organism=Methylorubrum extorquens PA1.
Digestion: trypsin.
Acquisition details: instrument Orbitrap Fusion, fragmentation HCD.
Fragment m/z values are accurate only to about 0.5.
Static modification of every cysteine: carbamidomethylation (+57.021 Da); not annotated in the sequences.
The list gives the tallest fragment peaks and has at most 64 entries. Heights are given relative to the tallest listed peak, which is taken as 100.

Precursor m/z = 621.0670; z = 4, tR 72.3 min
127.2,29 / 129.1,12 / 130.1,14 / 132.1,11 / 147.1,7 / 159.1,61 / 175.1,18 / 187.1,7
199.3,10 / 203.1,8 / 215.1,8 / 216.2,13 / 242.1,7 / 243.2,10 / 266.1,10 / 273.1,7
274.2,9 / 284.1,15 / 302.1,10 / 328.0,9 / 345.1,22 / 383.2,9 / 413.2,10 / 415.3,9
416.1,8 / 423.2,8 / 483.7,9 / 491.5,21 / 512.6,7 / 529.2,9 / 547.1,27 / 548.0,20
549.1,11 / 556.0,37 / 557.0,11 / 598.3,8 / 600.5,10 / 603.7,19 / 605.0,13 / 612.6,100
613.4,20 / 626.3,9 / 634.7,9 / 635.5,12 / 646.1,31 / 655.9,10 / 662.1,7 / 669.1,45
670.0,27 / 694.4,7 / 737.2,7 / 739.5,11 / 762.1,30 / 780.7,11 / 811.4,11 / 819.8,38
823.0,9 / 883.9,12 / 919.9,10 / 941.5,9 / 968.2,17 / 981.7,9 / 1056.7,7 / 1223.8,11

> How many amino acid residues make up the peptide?
A total of 21 residues.

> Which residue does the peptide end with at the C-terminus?
Lysine, K.

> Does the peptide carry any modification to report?
The answer is no.

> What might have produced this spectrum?
* AMTNEPSIDWLLENQDKIVHK - 99%

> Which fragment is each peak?
130.1 -> y1-NH3+ | 147.1 -> y1+ | 159.1 -> imm W | 175.1 -> a2+ | 203.1 -> b2+ | 266.1 -> y2-H2O+ | 284.1 -> y2+ | 383.2 -> y3+ | 491.5 -> y8++ | 529.2 -> b5-H2O+ | 547.1 -> b5+ | 556.0 -> y9++ | 612.6 -> y10++ | 613.4 -> y15+++ | 626.3 -> b6-H2O+ | 646.1 -> y16+++ | 669.1 -> y11++ | 739.5 -> y6+ | 762.1 -> y12++ | 819.8 -> y13++ | 919.9 -> y15++ | 968.2 -> y16++

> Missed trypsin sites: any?
Cleavage was missed after K17, for a total of 1.

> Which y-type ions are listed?
y1, y2, y3, y6, y8, y9, y10, y11, y12, y13, y15 and y16.

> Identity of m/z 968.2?
The peak at m/z 968.2 comes from y16++, that is, the last 16 residues (PSIDWLLENQDKIVHK), charge 2+.

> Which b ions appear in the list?
b2 and b5.